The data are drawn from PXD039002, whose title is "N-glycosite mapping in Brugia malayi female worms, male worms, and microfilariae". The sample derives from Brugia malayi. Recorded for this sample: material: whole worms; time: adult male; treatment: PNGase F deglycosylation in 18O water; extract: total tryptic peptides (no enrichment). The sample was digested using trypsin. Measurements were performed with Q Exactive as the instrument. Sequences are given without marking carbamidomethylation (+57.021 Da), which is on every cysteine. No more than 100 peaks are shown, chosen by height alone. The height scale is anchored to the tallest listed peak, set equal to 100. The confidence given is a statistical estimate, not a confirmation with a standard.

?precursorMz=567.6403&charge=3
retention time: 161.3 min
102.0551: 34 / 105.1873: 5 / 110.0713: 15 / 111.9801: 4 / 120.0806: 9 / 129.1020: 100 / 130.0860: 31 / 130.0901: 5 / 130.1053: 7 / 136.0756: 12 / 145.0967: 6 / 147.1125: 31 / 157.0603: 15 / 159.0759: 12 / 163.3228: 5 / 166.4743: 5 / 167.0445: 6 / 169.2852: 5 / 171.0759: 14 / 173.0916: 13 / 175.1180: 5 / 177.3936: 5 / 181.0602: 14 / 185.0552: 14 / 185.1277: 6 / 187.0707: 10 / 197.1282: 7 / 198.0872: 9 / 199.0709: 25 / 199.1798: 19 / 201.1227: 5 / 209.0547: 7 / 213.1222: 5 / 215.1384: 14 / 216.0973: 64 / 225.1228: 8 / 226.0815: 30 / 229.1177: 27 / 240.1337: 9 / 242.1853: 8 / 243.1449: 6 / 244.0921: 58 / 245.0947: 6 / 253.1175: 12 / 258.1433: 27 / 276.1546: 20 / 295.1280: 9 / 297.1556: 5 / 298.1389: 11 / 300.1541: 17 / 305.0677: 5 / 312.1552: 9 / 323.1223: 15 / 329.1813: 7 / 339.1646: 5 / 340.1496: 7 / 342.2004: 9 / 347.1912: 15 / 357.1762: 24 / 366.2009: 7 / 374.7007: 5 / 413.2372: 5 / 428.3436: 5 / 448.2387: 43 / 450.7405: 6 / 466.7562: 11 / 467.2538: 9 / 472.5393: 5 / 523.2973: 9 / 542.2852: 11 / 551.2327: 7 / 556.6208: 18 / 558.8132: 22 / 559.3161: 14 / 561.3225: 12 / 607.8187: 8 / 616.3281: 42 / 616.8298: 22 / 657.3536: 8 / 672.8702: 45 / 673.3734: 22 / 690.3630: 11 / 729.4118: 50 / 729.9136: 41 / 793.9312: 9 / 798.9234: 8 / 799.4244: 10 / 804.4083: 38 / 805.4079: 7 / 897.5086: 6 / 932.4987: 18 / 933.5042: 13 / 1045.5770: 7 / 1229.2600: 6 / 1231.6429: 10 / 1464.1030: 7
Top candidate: NELIDALKNEITAEK
How sure: high
Theoretical neutral mass: 1699.8992 Da | Share of listed intensity explained: 73% | Bond coverage: 14 of 14 | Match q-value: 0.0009 | Species: Brugia malayi | Specificity: one end was not made by the enzyme
Fragment assignments:
Imm-E	102.0551
y1-18	129.1020
y1-17	130.0860
y1-18 isotope	130.1053
int TA-28	145.0967
y1	147.1125
int DA-28	159.0759
int TA	173.0916
int AL	185.1277
int DA	187.0707
int IT-18	197.1282
int ID-28	201.1227
int IT	215.1384
a2	216.0973
b2-18	226.0815
int ID	229.1177
int LK	242.1853
int KN	243.1449
b2	244.0921
b2 isotope	245.0947
y2-18	258.1433
y2	276.1546
int IDA	300.1541
a3	329.1813
b3-18	339.1646
b3-17	340.1496
int LID	342.2004
y3	347.1912
b3	357.1762
int LIDA	413.2372
y4	448.2387
y8^2+	466.7562
y8^2+ isotope	467.2538
y9^2+	523.2973
y10^2+	558.8132
y10^2+ isotope	559.3161
y5	561.3225
y11-17^2+	607.8187
y11^2+	616.3281
y11^2+ isotope	616.8298
y12^2+	672.8702
y12^2+ isotope	673.3734
y6	690.3630
y13^2+	729.4118
y13^2+ isotope	729.9136
y14^2+	793.9312
y7	804.4083
y7 isotope	805.4079
b8	897.5086
y8	932.4987
y8 isotope	933.5042
y9	1045.5770
y11	1231.6429